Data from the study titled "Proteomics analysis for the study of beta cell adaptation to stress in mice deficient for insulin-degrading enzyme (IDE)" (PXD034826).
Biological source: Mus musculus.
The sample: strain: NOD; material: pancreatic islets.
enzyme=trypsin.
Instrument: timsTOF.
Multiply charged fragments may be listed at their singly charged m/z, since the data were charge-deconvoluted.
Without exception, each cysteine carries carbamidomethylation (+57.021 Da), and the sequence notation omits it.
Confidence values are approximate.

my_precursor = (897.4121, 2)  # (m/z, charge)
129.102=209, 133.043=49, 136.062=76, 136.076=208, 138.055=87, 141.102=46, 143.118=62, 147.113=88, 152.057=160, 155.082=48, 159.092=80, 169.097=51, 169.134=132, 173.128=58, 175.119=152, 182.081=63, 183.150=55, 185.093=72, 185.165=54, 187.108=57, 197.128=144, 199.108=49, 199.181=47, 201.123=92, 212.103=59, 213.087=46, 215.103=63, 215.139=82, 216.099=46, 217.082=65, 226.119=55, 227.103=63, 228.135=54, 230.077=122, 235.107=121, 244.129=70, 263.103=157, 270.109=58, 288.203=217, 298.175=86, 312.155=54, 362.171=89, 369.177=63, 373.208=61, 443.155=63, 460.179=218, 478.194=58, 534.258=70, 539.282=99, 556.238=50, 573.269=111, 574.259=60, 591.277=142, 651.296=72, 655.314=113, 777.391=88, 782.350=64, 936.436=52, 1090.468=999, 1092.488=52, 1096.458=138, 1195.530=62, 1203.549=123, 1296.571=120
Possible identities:
1. VDSPVTVCGDIHGQFY (90%)
Calculated mass: 1792.8090 Da
Mass error: +0.3 ppm
Share of listed intensity explained: 14%
Backbone bonds with an ion: 7 of 15
Species: Mus musculus
Precursor neutral mass: 1792.810 Da
Termini: one end was not made by the enzyme
Order not fixed by the main ion series: V1-D2, S3-V5, G9-I11, H12-F15
Fragment ions:
133.043,Imm-C(cam)
136.076,Imm-Y
182.081,y1
187.108,a2
215.103,b2
651.296,y5
936.436,y8
1096.458,y9
1195.530,y10
1296.571,y11